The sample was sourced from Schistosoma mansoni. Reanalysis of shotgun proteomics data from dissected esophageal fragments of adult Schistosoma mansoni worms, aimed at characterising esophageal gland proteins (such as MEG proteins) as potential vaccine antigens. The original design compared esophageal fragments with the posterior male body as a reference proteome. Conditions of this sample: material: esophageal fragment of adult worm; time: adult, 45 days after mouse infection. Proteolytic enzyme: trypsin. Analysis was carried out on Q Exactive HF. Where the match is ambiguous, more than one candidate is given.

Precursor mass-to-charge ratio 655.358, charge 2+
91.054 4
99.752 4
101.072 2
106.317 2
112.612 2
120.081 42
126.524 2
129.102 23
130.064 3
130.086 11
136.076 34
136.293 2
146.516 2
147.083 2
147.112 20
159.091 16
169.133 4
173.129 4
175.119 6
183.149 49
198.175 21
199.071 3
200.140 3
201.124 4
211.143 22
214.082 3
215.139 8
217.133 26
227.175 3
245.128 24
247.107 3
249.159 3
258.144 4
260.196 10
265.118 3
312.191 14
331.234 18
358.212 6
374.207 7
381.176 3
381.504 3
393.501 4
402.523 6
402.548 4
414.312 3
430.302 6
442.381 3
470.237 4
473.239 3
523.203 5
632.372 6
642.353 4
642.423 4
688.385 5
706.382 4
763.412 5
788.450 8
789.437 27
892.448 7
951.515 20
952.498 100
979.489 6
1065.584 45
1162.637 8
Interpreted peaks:
147.112 y1 +K
260.196 y2 +L
331.234 y3 +A
430.302 y4 +V
688.385 y6 +EQ(deam)
789.437 y7 +T
952.498 y8 +Y
1065.584 y9 +I
1162.637 y10 +P
245.128 b2 +FP
358.212 b3 +I
979.489 b8
129.102 y1-H2O
130.086 y1-NH3
217.133 a2
183.149 int. PI-CO
211.143 int. PI
247.107 int. YT-H2O
265.118 int. YT
374.207 int. PIY
523.203 int. YTEQ(deam)
120.081 immonium F
136.076 immonium Y
Proposed sequence: FPIYTEQ(deam)VALK
How sure: strong
Could also be: none
Mods: deamidation on Q7; Theoretical neutral mass: 1308.6966 Da; Explained intensity: 70%; Measured neutral mass: 1308.701 Da; Order taken from the database: E6-Q7